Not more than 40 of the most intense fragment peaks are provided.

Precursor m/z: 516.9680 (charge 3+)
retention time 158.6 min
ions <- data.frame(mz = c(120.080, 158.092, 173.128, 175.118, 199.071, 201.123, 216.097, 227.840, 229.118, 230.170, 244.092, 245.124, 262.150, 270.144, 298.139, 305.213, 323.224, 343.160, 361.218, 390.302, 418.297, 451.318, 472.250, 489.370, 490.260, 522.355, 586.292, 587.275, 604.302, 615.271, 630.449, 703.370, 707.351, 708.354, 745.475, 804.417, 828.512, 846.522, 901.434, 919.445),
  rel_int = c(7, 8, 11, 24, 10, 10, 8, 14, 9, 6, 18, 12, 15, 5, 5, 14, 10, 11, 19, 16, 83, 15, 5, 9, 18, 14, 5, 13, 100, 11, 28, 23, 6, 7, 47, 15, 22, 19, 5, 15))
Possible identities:
1) (+304.21)-LVLDTVNEVSR	99%
PTMs: a TMTpro tag on the N-terminus; Molecular formula: C61[13C]7H118N16[15N]2O22; Mass error: -1.4 ppm; Bond coverage: 9 of 10; Source protein: Microtubule-actin cross-linking factor 1, isoforms 6/7 (MACF1, O94854); Measured neutral mass: 1547.882 Da; Residues the ladder does not order: V2-L3
Fragment assignments:
* 158.092 = y1-NH3
* 173.128 = int TV-CO
* 175.118 = y1
* 201.123 = int TV
* 216.097 = int NE-CO
* 229.118 = int LD
* 244.092 = int NE
* 245.124 = y2-NH3
* 262.150 = y2
* 305.213 = cleaved tag
* 343.160 = int VNE
* 361.218 = y3
* 390.302 = a1
* 418.297 = b1
* 472.250 = y4-H2O
* 489.370 = a2
* 490.260 = y4
* 586.292 = y5-H2O
* 587.275 = y5-NH3
* 604.302 = y5
* 630.449 = b3
* 703.370 = y6
* 745.475 = b4
* 804.417 = y7
* 828.512 = b5-H2O
* 846.522 = b5
* 901.434 = y8-H2O
* 919.445 = y8

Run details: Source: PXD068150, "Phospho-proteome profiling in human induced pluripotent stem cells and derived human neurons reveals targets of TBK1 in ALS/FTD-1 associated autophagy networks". organism=Homo sapiens. Recorded for this sample: method: TMTpro 18-plex, Orbitrap HCD MS2. The digesting enzyme was trypsin. Tandem mass spectra were obtained by HCD.